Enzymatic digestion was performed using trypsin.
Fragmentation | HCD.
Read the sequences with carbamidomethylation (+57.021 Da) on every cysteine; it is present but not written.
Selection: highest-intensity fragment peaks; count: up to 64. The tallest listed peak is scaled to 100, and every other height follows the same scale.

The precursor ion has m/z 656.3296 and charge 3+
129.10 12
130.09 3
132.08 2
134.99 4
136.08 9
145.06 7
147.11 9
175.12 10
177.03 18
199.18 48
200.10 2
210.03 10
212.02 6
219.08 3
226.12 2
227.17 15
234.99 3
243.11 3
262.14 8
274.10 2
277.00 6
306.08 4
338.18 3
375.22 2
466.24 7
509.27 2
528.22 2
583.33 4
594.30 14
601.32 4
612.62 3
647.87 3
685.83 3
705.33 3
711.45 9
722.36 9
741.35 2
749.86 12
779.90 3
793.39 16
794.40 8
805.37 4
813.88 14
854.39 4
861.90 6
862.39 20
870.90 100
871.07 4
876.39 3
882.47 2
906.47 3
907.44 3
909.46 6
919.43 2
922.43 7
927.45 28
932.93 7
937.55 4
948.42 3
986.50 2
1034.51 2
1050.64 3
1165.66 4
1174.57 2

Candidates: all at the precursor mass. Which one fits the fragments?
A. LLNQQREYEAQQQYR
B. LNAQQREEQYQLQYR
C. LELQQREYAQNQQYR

A, LLNQQREYEAQQQYR. Compare the matched b and y ions: 15 for A, 4 for B and 6 for C.

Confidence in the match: almost certain
Matched peaks: 136.08 (immonium Y) | 175.12 (y1+) | 199.18 (a2+) | 200.10 (AQ internal) | 227.17 (b2+) | 243.11 (NQ internal) | 338.18 (y2+) | 466.24 (y3+) | 594.30 (y4+) | 685.83 (y10++) | 705.33 (y5-NH3+) | 722.36 (y5+) | 741.35 (y11-NH3++) | 749.86 (y11++) | 793.39 (y6+) | 805.37 (y12-NH3++) | 813.88 (y12++) | 861.90 (y13-H2O++) | 862.39 (y13-NH3++) | 870.90 (y13++) | 882.47 (b7+) | 922.43 (y7+) | 927.45 (y14++) | 1174.57 (b9+)